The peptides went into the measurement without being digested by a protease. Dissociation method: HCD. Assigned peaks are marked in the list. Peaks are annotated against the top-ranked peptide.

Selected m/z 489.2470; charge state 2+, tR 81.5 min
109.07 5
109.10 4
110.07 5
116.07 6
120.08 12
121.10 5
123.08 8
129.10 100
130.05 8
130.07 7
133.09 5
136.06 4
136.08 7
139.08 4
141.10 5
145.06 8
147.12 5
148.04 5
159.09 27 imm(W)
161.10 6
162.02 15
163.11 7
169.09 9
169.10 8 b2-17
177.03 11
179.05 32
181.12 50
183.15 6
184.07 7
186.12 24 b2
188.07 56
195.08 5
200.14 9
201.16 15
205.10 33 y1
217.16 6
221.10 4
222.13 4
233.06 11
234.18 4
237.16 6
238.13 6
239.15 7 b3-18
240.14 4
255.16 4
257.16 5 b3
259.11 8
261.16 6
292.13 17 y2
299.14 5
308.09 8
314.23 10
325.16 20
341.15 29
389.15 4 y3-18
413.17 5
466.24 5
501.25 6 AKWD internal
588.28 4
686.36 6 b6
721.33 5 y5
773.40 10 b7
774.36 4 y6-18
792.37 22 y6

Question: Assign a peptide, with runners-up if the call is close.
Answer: GKAKWDSW
Est. probability: 0.99
Runners-up: none